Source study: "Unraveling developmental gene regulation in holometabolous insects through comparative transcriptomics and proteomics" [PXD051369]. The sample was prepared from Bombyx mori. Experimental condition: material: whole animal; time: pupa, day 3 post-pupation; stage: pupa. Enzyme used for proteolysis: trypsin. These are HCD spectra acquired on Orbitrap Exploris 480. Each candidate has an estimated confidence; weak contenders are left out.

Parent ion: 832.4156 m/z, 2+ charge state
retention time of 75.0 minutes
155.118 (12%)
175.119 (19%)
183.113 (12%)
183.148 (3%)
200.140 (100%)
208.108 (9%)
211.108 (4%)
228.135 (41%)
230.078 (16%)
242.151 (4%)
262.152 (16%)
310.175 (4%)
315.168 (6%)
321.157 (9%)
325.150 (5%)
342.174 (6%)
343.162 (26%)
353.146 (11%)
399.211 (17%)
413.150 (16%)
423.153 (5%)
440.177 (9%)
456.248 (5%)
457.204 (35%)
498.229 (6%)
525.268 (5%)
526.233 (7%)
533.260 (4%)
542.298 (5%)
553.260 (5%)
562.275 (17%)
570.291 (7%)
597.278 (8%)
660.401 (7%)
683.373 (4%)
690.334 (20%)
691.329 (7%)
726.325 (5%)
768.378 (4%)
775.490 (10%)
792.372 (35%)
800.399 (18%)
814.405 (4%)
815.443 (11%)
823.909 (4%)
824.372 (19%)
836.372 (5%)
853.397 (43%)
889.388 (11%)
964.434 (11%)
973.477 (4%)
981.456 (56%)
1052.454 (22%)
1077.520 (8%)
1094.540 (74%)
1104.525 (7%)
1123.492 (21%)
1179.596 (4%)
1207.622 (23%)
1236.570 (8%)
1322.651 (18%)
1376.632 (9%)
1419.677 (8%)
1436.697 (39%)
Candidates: {"NINDILQYQYHSR": "99%"}
Modified residues: none | Calculated monoisotopic mass: 1662.8114 Da | Precursor error: +3.1 ppm | Matched intensity: 67% | Bond coverage: 11 of 12 | Protein match: GOLD domain-containing protein (A0A8R2AEY6) | Position in protein: 183-195 | Protein's organism: Bombyx mori | Precursor neutral mass: 1662.817 Da
Marked peaks: [(175.12, "y1+"), (262.15, "y2+"), (399.21, "y3+"), (562.28, "y4+"), (690.33, "y5+"), (853.40, "y6+"), (981.46, "y7+"), (1094.54, "y8+"), (1207.62, "y9+"), (1322.65, "y10+"), (1436.70, "y11+"), (228.14, "b2+"), (342.17, "b3+"), (457.20, "b4+"), (570.29, "b5+"), (683.37, "b6+"), (836.37, "y6-NH3+"), (964.43, "y7-NH3+"), (1077.52, "y8-NH3+"), (1419.68, "y11-NH3+"), (211.11, "b2-NH3+"), (325.15, "b3-NH3+"), (440.18, "b4-NH3+"), (553.26, "b5-NH3+"), (200.14, "a2+"), (542.30, "a5+"), (823.91, "p-NH3++"), (230.08, "ND internal"), (242.15, "LQ internal"), (343.16, "IND internal"), (456.25, "INDI internal")]
Further peaks fit a co-eluting peptide: QPGM(ox)LAYYEVC(cam)YR, charge 2, m/z 833.37; its peaks: y4+ 597.28, y5+ 726.33, y6+ 889.39, y7+ 1052.45, y8+ 1123.49, y9+ 1236.57